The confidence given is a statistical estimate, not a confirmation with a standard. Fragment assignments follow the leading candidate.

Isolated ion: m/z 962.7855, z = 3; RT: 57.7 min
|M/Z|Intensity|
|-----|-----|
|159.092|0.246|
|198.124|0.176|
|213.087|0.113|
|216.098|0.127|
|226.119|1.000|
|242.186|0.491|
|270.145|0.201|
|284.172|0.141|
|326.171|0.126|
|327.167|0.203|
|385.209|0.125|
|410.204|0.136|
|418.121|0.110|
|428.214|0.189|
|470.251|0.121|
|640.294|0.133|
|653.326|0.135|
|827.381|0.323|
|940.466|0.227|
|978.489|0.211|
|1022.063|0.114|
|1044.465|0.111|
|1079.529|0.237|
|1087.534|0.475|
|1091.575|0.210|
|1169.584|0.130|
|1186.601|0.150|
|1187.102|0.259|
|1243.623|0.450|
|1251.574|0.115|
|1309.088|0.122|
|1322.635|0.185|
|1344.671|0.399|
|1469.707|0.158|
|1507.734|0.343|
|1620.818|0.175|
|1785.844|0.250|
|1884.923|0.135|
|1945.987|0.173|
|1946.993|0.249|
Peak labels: {"1079.529": "y9", "1322.635": "y11", "1469.707": "y12", "1785.844": "y15", "1884.923": "y16", "1251.574": "y21²⁺", "1309.088": "y22²⁺", "385.209": "b3", "242.186": "a2", "418.121": "int PC[+57.0215]C[+57.0215]", "159.092": "imm(W)"}
Possible peptides:
* [+57.0215]-LVDSPC[+57.0215]C[+57.0215]IVTSQFGWSANMERIMK	35%

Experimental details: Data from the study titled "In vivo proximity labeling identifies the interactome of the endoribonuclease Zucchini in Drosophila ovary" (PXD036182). The sample originates from Drosophila melanogaster. Experimental condition: material: ovary; genotype: transgenic Zucchini-TurboID; treatment: bait: Zucchini-TurboID; extract: streptavidin-enriched biotinylated peptides. The enzyme used for digestion was trypsin. Recorded with HCD fragmentation (instrument: Orbitrap Eclipse).